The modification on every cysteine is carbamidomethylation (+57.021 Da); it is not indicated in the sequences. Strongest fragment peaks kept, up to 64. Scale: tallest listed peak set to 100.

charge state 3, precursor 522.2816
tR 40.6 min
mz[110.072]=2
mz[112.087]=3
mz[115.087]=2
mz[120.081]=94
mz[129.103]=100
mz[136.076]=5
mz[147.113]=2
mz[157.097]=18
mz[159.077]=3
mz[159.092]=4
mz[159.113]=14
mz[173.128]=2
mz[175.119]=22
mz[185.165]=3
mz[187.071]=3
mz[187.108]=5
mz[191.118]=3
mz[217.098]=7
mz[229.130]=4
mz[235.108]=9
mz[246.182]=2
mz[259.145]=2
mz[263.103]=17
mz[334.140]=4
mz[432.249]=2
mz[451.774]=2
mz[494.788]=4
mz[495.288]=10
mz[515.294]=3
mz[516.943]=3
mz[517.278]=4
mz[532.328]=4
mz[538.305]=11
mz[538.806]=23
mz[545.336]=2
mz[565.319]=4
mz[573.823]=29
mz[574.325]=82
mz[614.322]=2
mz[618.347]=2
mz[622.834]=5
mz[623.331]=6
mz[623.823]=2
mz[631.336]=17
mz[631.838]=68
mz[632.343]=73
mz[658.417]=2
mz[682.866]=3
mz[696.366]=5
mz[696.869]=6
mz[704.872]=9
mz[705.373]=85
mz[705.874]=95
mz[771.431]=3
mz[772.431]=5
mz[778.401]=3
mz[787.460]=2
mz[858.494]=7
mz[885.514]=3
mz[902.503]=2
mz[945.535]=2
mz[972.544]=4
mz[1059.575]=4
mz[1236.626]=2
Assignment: GVFDASSLRPAFAAR, 99%
Modifications: none
Formula: C70H109N21O20
Theoretical neutral mass: 1563.8158 Da
Mass error: +4.6 ppm
Share of listed intensity explained: 38%
Backbone bonds with an ion: 6 of 14
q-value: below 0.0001
Measured neutral mass: 1563.823 Da
Order not shown by the fragments: G1-V2, S7-A14
Fragment ions:
y1: 175.119
y9^2: 494.788
y10^2: 538.305
y11^2: 573.823
y12^2: 631.336
y13^2: 704.872
b2: 157.097
y2-17: 229.130
y7-17: 771.431
a2: 129.103
internal-AS: 159.077
internal-DA: 187.071
internal-FD-28: 235.108
internal-FD: 263.103
internal-FDA: 334.140
imm R-17: 112.087
imm F: 120.081

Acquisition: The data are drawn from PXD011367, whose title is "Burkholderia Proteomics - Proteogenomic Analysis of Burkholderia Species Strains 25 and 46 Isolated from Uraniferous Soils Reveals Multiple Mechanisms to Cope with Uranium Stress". The sample derives from Burkholderia sp. H5.7(2011). The proteins were cleaved with trypsin. Measured on Q Exactive.